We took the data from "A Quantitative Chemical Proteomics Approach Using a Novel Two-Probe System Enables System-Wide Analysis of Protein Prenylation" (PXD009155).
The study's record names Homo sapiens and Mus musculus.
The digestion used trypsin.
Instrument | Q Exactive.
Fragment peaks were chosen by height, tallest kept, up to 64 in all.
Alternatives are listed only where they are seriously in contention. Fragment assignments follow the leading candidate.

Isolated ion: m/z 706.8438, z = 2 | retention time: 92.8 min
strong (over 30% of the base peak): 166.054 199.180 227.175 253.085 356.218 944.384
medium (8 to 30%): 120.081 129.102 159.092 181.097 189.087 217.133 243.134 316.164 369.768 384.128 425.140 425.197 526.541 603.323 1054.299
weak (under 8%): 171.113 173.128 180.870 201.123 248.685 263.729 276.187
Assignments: 166.054 y1+; 253.085 y2+; 384.128 y3+; 944.384 y9+; 227.175 b2+; 356.218 b3+; 189.087 y2-CH4SO+; 199.180 a2+; 243.134 LE internal; 316.164 PFA internal; 120.081 F immonium
Proposed sequence: ILELPFASGTMSM[+15.9949]
ID confidence: 99%
Calculated monoisotopic mass: 1411.6727 Da
Mass error: +0.2 ppm
Matched intensity: 72%
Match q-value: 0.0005
Organism: Gallus gallus
Specificity: one end was not made by the enzyme
Residues whose order the peaks leave open: P5-T10